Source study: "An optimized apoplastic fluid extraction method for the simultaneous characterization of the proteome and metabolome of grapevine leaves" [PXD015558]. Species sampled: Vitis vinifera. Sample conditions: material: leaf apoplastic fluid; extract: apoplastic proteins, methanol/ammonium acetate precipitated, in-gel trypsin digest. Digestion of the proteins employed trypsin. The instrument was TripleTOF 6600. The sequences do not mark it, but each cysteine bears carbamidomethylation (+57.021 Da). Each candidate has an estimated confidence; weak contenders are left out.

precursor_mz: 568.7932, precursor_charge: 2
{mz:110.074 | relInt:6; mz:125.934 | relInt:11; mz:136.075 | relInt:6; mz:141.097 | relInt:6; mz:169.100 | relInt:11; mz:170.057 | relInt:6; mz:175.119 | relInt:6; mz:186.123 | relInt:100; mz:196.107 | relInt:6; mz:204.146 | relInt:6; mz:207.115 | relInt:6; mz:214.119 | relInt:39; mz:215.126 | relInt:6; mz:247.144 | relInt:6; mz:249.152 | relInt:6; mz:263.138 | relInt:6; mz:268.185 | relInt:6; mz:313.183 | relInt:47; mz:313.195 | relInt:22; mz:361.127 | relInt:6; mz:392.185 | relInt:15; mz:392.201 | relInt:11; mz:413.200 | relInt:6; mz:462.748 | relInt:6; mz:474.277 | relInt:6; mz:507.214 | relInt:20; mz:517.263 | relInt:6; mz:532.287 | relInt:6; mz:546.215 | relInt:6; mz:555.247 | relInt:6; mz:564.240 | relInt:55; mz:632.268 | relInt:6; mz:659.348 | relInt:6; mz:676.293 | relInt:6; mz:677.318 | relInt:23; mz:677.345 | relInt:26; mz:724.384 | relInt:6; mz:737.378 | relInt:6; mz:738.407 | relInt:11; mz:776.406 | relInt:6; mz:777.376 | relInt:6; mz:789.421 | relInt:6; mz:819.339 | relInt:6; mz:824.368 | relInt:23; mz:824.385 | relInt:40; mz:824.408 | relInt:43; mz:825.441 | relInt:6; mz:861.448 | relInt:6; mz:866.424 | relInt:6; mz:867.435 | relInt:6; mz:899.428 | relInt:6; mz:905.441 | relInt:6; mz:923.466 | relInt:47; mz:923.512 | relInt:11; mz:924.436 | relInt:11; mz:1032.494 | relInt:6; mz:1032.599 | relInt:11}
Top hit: NVVFLGDGMGK [secure]
PTMs: none; Precursor mass error: +2.0 ppm; Cleavages seen: 6 of 10; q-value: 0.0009; Neutral mass: 1135.572 Da; Residues the ladder does not order: N1-V2, G8-K11
Annotated peaks: 186.123 a2; 196.107 b2-18; 214.119 b2; 215.126 b2 M+1; 247.144 internal VF; 313.183 b3; 392.201 y4; 507.214 y5; 546.215 y6-18; 564.240 y6; 677.318 y7; 824.408 y8; 905.441 y9-18; 923.466 y9